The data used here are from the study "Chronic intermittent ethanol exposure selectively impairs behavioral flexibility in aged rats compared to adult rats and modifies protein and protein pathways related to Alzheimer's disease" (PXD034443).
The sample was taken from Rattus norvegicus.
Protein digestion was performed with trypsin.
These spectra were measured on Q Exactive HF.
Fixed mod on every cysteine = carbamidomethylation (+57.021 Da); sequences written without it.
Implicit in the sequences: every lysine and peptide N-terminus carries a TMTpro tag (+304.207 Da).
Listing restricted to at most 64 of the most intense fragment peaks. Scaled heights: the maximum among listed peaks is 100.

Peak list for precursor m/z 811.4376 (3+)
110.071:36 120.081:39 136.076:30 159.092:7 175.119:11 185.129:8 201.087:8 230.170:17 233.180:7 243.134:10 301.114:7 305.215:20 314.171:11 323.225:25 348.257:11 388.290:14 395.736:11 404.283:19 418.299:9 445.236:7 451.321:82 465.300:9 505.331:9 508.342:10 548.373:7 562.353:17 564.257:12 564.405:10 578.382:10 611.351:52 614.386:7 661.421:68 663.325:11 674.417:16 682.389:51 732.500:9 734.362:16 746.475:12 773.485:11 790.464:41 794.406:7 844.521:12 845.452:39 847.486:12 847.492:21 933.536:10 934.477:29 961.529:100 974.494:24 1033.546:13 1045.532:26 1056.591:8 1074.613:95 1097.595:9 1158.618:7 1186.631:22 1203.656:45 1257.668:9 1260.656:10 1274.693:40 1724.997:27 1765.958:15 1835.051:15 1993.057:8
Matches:
- VTGVEGNLEALAEYACK (0.99)
Precursor error: -0.2 ppm; Bonds covered: 16 of 16; Protein match: Alpha-catulin (Ctnnal1, D4A739); Observed mass: 2431.291 Da; Residues the ladder does not order: none
Interpreted peaks:
* 451.32 = y1
* 611.35 = y2
* 682.39 = y3
* 845.45 = y4
* 974.49 = y5
* 1045.53 = y6
* 1158.62 = y7
* 404.28 = b1
* 505.33 = b2
* 562.35 = b3
* 661.42 = b4
* 790.46 = b5
* 847.49 = b6
* 961.53 = b7
* 1074.61 = b8
* 1203.66 = b9
* 1274.69 = b10
* 1186.63 = b9-17
* 1257.67 = b10-17
* 933.54 = a7
* 185.13 = int(AL)
* 201.09 = int(EA)
* 243.13 = int(LE)
* 301.11 = int(EGN)
* 314.17 = int(LEA)
* 136.08 = imm Y
* 305.22 = whole tag